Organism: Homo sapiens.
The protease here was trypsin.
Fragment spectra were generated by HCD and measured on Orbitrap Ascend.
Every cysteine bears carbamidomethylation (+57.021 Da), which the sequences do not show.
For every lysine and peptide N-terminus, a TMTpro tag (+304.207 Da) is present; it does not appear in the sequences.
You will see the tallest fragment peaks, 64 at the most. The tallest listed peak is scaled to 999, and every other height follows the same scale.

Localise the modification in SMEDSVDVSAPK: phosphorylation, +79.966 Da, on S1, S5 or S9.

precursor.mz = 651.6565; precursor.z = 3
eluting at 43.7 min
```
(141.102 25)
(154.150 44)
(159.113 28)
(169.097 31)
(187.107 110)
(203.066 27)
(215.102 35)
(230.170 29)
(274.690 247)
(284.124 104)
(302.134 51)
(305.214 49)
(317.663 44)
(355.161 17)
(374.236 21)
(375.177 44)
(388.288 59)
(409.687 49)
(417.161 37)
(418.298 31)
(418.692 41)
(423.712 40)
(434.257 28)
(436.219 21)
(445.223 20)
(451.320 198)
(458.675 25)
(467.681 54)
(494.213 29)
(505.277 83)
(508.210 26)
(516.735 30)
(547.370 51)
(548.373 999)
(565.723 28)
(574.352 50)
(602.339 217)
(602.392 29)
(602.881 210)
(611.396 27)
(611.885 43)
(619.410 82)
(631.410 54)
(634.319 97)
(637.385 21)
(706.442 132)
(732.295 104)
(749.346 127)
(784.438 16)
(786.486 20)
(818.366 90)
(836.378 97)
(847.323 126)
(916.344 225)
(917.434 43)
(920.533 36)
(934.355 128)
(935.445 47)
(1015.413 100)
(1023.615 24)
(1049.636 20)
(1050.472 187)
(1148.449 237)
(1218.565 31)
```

With the modification at S1, the peptide reads S[Phospho]MEDSVDVSAPK. Ion(s) b3 at 732.295 and b4 at 847.323: match for S1, no match for S5. Looking at y4 at 706.442, b5 at 934.355 and b7 at 1148.449, the match is with S1, not with S9.

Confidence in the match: confident
Ions assigned:
internal AP-CO 141.102
internal SV-CO 159.113
internal AP 169.097
internal SV 187.107
internal DS 203.066
internal VD 215.102
y2++ 274.690
internal DSV-H2O 284.124
internal DSV 302.134
tag ion 305.214
internal DSVD 417.161
y1 451.320
b2-H3PO4 505.277
y2 548.373
y3 619.410
b3-H3PO4 634.319
y4 706.442
b3 732.295
b4-H3PO4 749.346
b5-H3PO4 836.378
b4 847.323
b5-H2O 916.344
y6 920.533
b5 934.355
b6-H3PO4 935.445
b6-H2O 1015.413
b7-H3PO4 1050.472
b7 1148.449